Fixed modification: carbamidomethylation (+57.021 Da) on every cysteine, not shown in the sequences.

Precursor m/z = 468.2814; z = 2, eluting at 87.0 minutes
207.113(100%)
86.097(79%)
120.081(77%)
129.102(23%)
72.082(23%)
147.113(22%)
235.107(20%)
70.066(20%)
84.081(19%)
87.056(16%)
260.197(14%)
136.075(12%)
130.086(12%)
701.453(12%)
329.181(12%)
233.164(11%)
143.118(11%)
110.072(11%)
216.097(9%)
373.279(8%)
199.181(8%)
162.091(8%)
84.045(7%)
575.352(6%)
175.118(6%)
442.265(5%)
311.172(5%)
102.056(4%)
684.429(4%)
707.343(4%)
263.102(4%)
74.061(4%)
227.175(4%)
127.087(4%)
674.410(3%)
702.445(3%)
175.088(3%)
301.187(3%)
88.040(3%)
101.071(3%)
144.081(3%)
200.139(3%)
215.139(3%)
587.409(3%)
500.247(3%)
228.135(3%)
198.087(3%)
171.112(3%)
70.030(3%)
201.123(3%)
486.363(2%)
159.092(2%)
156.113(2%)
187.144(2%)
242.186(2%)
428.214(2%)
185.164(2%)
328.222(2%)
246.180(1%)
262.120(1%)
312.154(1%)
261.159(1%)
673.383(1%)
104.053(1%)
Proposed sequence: SFNTIILK
How sure: 99%
Calculated mass: 934.5488 Da
Precursor error: -0.6 ppm
Share of listed intensity explained: 72%
Order not shown by the fragments: S1-F2
Ion assignments: y(1)+ +K at 147.113, y(2)+ +L at 260.197, y(3)+ +I at 373.279, y(4)+ +I at 486.363, y(5)+ +T at 587.409, y(6)+ +N at 701.453, b(2)+ +SF at 235.107, y(1)-H2O+ at 129.102, y(1)-NH3+ at 130.086, y(2)-H2O+ at 242.186, y(6)-NH3+ at 684.429, a(2)+ at 207.113, int. TI-CO at 187.144, int. NT-H2O at 198.087, int. II-CO at 199.181, int. TI at 215.139, int. NT at 216.097, int. II at 227.175, int. FN at 262.120, int. NTI-H2O at 311.172, int. TII at 328.222, int. NTI at 329.181, int. NTII at 442.265, immonium T at 74.061, immonium K-NH3 at 84.081, immonium L/I at 86.097, immonium N at 87.056, immonium F at 120.081

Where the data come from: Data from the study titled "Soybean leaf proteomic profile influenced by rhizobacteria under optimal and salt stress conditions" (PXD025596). Sampled organism(s): Glycine max. Sample details: material: leaf; setting: growth chamber, vermiculite; time: 28 days after planting. Proteins were proteolysed with trypsin. Note that the instrument was Q Exactive HF.